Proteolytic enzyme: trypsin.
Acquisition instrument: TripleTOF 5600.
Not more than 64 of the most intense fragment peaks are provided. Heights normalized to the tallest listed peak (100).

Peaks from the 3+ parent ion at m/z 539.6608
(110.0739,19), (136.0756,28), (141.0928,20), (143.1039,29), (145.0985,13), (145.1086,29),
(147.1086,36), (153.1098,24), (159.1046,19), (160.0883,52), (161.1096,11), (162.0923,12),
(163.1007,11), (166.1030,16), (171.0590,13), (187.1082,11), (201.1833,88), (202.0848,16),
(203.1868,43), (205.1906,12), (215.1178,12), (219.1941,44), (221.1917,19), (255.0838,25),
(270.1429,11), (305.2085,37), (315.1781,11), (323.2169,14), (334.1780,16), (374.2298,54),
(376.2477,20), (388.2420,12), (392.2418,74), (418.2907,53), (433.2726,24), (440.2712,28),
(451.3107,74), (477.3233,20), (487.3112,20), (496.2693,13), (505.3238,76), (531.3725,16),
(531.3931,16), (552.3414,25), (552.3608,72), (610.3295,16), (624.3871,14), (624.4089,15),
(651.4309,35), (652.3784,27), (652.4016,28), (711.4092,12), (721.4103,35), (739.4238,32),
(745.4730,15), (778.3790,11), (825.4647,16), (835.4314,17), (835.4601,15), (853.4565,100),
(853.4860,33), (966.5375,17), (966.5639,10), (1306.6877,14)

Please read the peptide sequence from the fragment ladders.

For precursor m/z 539.6608 and charge 3+: neutral mass 1615.961 Da.

y series | from C-terminus | start H2O + H+ (19.018):
y1 451.3107: +432.2929 = K(+304.21)
y2 552.3608: +101.0501 = T
y3 651.4309: +99.0701 = V
From the last y ion up to MH+: 965.54 = unidentified residues

Stepping through the b ions from the N-terminus, beginning from a proton (1.007):
b1 392.2418: +391.2345 = S with the terminal +304.21
b2 505.3238: +113.0820 = L/I
b3 652.4016: +147.0778 = F
b4 739.4238: +87.0222 = S
b5 853.4565: +114.0327 = N

The complement of y 651.4309 lies 113.09 from b 853.4565: L/I

Matched peptide: (itraq8)-SLFSNIVTK(itraq8). Calculated mass: 1615.976 Da. The masses do not tell L from I, so that choice is not read from the ladders.

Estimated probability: 99%
Peak labels:
305.2085 whole tag
392.2418 b1
451.3107 y1
477.3233 a2
487.3112 b2-H2O
505.3238 b2
552.3608 y2
624.3871 a3
651.4309 y3
652.4016 b3
721.4103 b4-H2O
739.4238 b4
835.4601 b5-H2O
853.4565 b5
966.5639 b6